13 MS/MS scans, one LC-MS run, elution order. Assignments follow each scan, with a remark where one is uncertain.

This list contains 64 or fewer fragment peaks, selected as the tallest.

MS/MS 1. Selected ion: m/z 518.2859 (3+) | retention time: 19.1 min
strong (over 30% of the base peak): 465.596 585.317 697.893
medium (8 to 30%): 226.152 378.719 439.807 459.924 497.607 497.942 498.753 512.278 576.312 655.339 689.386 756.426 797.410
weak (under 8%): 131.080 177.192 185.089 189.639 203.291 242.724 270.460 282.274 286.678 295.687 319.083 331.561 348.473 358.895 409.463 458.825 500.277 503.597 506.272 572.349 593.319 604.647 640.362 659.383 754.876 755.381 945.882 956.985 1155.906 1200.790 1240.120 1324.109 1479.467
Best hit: SAPKPQTSPSPKRAT 90%
Matched intensity: 63%; Order taken from the database: S1-A2, P3-K4, P5-S8, P11-T15
Marked peaks:
* 131.08 = a2
* 226.15 = int. PK
* 286.68 = y5++
* 378.72 = y7++
* 465.60 = y13+++
* 512.28 = prec-H2O+++
* 572.35 = y5
* 576.31 = y11-H2O++
* 585.32 = y11++
* 640.36 = y12-H2O++
* 659.38 = y6
* 689.39 = y13-NH3++
* 697.89 = y13++
* 756.43 = y7
* 797.41 = b8

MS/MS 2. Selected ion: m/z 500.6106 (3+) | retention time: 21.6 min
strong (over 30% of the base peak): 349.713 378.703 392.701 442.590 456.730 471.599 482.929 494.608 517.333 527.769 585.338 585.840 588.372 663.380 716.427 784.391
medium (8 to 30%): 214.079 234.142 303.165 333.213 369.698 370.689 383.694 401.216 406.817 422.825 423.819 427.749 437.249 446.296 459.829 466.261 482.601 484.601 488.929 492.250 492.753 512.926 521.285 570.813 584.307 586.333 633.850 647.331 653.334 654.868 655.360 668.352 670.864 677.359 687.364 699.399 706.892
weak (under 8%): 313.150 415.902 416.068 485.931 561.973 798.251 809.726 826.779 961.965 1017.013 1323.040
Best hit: SSGVKSTHQAAIVSK 99%
Matched intensity: 71%; Order taken from the database: G3-V4, S6-T7
Marked peaks:
* 214.08 = b3-H2O
* 234.14 = y2
* 313.15 = b4-H2O
* 333.21 = y3
* 349.71 = y7-H2O++
* 383.69 = b8-H2O++
* 392.70 = b8++
* 442.59 = y13+++
* 446.30 = y4
* 456.73 = b9++
* 471.60 = y14+++
* 492.25 = b10++
* 492.75 = b10++ M+1
* 494.61 = prec-H2O+++
* 517.33 = y5
* 521.29 = y10++
* 527.77 = b11++
* 584.31 = b12++
* 585.34 = y11++
* 585.84 = y11++ M+1
* 588.37 = y6
* 633.85 = b13++
* 647.33 = b7
* 654.87 = y13-NH3++
* 663.38 = y13++
* 668.35 = b14-H2O++
* 677.36 = b14++
* 699.40 = y7-NH3
* 706.89 = y14++
* 716.43 = y7
* 784.39 = b8

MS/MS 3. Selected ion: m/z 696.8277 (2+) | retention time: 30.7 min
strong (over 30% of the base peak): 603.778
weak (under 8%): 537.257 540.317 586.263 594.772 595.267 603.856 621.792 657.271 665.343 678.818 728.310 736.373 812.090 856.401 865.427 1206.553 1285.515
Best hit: SVPDEEAKTTTTN 90%
Matched intensity: 92%; Order taken from the database: S1-V2, P3-E5, T9-N13
Marked peaks:
* 537.26 = y5
* 594.77 = y11-H2O++
* 595.27 = y11-NH3++
* 603.78 = y11++
* 621.79 = b12-H2O++
* 657.27 = b6
* 665.34 = y6
* 728.31 = b7
* 736.37 = y7
* 856.40 = b8
* 865.43 = y8
* 1206.55 = y11

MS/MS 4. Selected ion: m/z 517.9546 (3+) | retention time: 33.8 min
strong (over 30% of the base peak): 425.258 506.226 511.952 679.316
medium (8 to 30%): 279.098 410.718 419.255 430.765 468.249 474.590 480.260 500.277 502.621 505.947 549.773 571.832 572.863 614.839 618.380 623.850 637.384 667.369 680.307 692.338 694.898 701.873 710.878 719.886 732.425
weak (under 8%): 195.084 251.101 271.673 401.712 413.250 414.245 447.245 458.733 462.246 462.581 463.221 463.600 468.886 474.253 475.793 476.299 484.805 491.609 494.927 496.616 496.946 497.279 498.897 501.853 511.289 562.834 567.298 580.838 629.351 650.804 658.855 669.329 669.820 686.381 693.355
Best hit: YDERKKNAKISSL 99%
Matched intensity: 50%; Order taken from the database: R4-K5, A8-K9
Marked peaks:
* 251.10 = a2
* 279.10 = b2
* 401.71 = b6-H2O++
* 410.72 = b6++
* 414.25 = int. ERK
* 419.26 = y4
* 425.26 = y11+++
* 430.77 = y8++
* 458.73 = b7-H2O++
* 463.60 = y12+++
* 511.95 = prec-H2O+++
* 572.86 = y10++
* 614.84 = b10-H2O++
* 618.38 = y6
* 623.85 = b10++
* 637.38 = y11++
* 658.86 = b11-NH3++
* 667.37 = b11++
* 686.38 = y12-NH3++
* 692.34 = b5
* 694.90 = y12++
* 701.87 = b12-H2O++
* 710.88 = b12++
* 732.43 = y7

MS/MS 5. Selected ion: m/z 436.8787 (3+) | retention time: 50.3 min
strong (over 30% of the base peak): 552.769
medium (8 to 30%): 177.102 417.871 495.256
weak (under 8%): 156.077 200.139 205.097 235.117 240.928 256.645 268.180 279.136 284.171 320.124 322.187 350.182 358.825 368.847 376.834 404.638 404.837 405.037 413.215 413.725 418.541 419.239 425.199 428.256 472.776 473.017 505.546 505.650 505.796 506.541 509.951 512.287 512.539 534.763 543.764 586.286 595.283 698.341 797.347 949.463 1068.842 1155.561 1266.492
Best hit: GFDYKGEVEKH 99%
Matched intensity: 70%; Order taken from the database: G6-E7
Marked peaks:
* 156.08 = y1
* 177.10 = a2
* 205.10 = b2
* 256.65 = y4++
* 284.17 = y2
* 320.12 = b3
* 368.85 = y9+++
* 413.22 = y3
* 413.73 = y7++
* 417.87 = y10+++
* 495.26 = y8++
* 512.29 = y4
* 543.76 = y9-H2O++
* 552.77 = y9++
* 698.34 = y6
* 797.35 = b7

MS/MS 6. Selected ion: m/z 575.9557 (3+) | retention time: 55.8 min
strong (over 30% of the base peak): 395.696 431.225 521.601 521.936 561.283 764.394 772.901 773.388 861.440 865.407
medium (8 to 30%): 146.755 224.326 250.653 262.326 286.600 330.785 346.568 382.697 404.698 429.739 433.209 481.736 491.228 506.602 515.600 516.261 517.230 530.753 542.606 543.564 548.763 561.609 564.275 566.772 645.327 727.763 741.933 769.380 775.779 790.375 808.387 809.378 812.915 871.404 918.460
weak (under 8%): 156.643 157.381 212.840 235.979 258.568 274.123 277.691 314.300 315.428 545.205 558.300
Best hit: TSGRDKYGPPVRTEY 99%
Matched intensity: 48%; Order taken from the database: T1-S2, G3-D5, P10-E14
Marked peaks:
* 382.70 = y6++
* 395.70 = b7-H2O++
* 404.70 = b7++
* 431.23 = y7++
* 433.21 = b8++
* 481.74 = b9++
* 517.23 = b5
* 645.33 = b6
* 764.39 = y6
* 769.38 = y13++
* 772.90 = b14++
* 790.38 = b7-H2O
* 808.39 = b7
* 861.44 = y7
* 865.41 = b8
* 918.46 = y8

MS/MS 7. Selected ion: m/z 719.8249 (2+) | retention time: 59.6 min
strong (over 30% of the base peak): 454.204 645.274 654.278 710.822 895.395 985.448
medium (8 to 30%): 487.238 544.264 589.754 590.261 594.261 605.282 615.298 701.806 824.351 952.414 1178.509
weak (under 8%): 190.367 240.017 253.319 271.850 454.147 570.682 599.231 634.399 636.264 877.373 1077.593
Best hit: SAHGTPGSEAGPEEL 90%
Matched intensity: 82%; Order taken from the database: S1-T5, P6-E9, P12-E13
Marked peaks:
* 454.20 = b5
* 487.24 = y4
* 544.26 = y5
* 589.75 = b13++
* 590.26 = b7-H2O
* 615.30 = y6
* 645.27 = b14-H2O++
* 654.28 = b14++
* 710.82 = prec-H2O++
* 824.35 = b9
* 877.37 = b10-H2O
* 895.40 = b10
* 952.41 = b11
* 985.45 = y10
* 1178.51 = b13

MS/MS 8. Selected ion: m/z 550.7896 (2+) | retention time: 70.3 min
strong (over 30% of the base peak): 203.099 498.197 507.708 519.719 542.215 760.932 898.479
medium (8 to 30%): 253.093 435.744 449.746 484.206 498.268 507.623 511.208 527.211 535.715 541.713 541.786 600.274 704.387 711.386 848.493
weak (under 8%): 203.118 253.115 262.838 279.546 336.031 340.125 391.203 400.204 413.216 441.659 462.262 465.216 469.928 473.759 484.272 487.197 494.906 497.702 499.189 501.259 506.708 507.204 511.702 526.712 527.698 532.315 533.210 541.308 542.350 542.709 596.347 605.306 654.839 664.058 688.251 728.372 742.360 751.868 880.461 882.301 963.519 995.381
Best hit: HDSFLKAVPS 99%
Matched intensity: 34%; Order taken from the database: none
Marked peaks:
* 203.10 = y2
* 253.09 = b2
* 340.13 = b3
* 391.20 = b7-H2O++
* 400.20 = b7++
* 449.75 = b8++
* 484.27 = y5-NH3
* 487.20 = b4
* 498.27 = b9++
* 541.79 = prec-H2O++
* 600.27 = b5
* 728.37 = b6
* 848.49 = y8
* 880.46 = b8-H2O
* 898.48 = b8
* 963.52 = y9

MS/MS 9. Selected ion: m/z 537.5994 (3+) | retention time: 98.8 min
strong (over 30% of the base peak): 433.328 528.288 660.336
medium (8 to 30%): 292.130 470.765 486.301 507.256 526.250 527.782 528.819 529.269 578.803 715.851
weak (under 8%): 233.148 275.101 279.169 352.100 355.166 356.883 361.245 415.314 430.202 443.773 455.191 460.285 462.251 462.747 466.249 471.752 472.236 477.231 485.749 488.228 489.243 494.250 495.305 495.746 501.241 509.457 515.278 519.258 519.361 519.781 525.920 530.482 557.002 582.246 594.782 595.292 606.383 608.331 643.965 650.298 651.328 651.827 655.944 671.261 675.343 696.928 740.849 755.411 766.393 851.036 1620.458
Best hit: YQYTDGKFNSKFI 99%
Matched intensity: 43%; Order taken from the database: Y1-Q2, G6-K7, N9-K11, F12-I13
Marked peaks:
* 275.10 = b2-NH3
* 279.17 = y2
* 292.13 = b2
* 455.19 = b3
* 462.25 = y8-NH3++
* 470.77 = y8++
* 528.29 = y9++
* 578.80 = y10++
* 608.33 = y5
* 651.33 = y11-H2O++
* 651.83 = y11-NH3++
* 660.34 = y11++
* 671.26 = b5
* 715.85 = y12-NH3++
* 755.41 = y6

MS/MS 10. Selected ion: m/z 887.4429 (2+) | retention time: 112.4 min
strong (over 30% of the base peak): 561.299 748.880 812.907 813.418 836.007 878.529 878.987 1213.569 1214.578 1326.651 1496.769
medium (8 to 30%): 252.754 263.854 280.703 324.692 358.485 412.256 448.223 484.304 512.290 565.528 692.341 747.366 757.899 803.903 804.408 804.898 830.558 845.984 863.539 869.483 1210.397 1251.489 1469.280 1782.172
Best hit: SDNQLQEGKNVIGLQM 80%
Marked peaks:
* 448.22 = y4
* 561.30 = y5
* 692.34 = b13++
* 748.88 = b14++
* 803.90 = b15-H2O++
* 804.41 = b15-NH3++
* 812.91 = b15++
* 1213.57 = b11
* 1214.58 = b11 M+1
* 1326.65 = b12
* 1496.77 = b14

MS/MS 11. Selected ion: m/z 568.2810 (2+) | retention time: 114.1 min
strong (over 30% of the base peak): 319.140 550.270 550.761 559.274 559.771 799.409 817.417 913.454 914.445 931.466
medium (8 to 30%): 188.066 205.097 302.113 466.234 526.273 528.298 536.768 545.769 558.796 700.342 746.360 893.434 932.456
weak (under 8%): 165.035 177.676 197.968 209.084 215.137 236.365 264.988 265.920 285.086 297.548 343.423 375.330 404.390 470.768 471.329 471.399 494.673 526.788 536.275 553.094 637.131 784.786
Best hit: ELFRDGVNW 85%
Matched intensity: 64%; Order taken from the database: E1-L2, R4-V7
Marked peaks:
* 205.10 = y1
* 215.14 = a2
* 302.11 = y2-NH3
* 319.14 = y2
* 466.23 = b8++
* 528.30 = b4-H2O
* 559.27 = prec-H2O++
* 559.77 = prec-NH3++
* 700.34 = b6-H2O
* 746.36 = y6
* 799.41 = b7-H2O
* 817.42 = b7
* 893.43 = y7
* 913.45 = b8-H2O
* 914.45 = b8-NH3
* 931.47 = b8

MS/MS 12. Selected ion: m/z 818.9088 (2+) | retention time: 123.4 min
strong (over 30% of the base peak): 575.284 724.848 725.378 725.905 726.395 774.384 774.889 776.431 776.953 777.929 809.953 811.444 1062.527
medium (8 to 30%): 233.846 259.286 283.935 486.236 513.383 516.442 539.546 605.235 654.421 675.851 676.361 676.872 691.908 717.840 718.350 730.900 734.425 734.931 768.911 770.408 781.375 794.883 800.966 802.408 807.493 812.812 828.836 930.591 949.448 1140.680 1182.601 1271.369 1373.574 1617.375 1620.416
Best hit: not identified

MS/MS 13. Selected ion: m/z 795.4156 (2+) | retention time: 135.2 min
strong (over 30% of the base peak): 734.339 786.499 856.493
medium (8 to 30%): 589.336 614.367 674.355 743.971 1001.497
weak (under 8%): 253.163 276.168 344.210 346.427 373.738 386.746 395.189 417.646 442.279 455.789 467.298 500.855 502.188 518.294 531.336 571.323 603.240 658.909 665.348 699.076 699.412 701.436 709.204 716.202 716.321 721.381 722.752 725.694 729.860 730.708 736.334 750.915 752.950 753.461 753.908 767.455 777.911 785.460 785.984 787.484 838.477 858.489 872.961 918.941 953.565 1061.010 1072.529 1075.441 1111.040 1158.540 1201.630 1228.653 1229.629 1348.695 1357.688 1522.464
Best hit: LEFKAPGIPSGMETL 99%
Matched intensity: 48%; Order taken from the database: L1-E2, F3-K4, P6-I8, P9-M12
Marked peaks:
* 276.17 = int. FK
* 518.29 = b4
* 571.32 = b5-H2O
* 589.34 = b5
* 603.24 = int. PSGMET
* 665.35 = y13-H2O++
* 674.36 = y13++
* 716.32 = y7-H2O
* 729.86 = b14++
* 734.34 = y7
* 838.48 = b8-H2O
* 856.49 = b8
* 1001.50 = y10
* 1072.53 = y11
* 1228.65 = b12
* 1357.69 = b13

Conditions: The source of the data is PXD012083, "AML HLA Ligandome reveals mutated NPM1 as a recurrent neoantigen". Taxon: Homo sapiens. The sample: material: peripheral blood mononuclear cells; clinical group: acute myeloid leukemia; extract: HLA-bound peptides (immunoprecipitation). Measurement was carried out with no protease digestion. Fragmentation method: CID.